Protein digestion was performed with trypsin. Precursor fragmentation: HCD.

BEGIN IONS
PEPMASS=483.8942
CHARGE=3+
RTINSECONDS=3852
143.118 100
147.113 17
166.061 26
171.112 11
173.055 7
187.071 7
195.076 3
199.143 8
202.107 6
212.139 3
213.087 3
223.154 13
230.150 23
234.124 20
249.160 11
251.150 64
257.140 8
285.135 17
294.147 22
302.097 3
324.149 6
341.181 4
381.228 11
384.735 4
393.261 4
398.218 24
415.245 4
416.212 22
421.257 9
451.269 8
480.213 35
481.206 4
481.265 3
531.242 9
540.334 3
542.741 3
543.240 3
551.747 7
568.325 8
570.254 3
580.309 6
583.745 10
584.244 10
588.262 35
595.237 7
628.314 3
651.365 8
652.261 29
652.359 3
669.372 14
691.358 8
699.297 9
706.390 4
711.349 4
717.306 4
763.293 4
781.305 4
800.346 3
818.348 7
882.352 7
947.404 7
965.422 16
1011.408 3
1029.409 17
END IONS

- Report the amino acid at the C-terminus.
  Lysine [K].

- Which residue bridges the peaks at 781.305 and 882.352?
  The two peaks differ by 101.047; this matches threonine (T), residue mass 101.048.

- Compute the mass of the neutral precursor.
  1448.661 Da, the result of (m/z minus 1.00728) times 3.

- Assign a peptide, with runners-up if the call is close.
  1. GIIHFTEGDGEM(+15.99)K (confidence 0.99)

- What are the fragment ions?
  147.113: y1 +K, 294.147: y2 +M(+15.99), 480.213: y4 +GE, 595.237: y5 +D, 652.261: y6 +G, 781.305: y7 +E, 882.352: y8 +T, 1029.409: y9 +F, 583.745: y10(2+) +H, 171.112: b2 +GI, 421.257: b4 +IH, 568.325: b5 +F, 669.372: b6 +T, 230.150: y2-CH4SO, 416.212: y4-CH4SO, 531.242: y5-CH4SO, 588.262: y6-CH4SO, 717.306: y7-CH4SO, 763.293: y7-H2O, 818.348: y8-CH4SO, 965.422: y9-CH4SO, 1011.408: y9-H2O, 551.747: y10-CH4SO(2+), 651.365: b6-H2O, 143.118: a2, 393.261: a4, 302.097: int EGD, 398.218: int IHF, 584.244: y10(2+) iso1